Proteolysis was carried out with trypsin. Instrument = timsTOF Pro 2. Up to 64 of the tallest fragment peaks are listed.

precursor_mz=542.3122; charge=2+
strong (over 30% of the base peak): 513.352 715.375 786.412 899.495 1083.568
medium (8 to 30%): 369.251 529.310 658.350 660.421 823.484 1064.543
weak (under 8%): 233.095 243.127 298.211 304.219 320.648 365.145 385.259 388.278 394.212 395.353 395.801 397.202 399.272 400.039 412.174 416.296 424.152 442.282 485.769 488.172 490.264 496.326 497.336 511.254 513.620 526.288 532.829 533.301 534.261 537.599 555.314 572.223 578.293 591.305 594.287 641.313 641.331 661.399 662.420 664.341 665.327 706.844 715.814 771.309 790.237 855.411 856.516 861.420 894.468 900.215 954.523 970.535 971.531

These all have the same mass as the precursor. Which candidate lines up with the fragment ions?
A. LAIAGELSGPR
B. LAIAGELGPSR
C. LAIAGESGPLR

C fits best.

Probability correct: 99%
Fragment matches:
715.375 → y7
786.412 → y8
899.495 → y9
529.310 → y5
369.251 → b4
658.350 → y6
298.211 → b3
385.259 → y3
442.282 → y4
555.314 → b6
970.535 → y10
533.301 → prec-H2O++
485.769 → y10++
641.331 → y6-NH3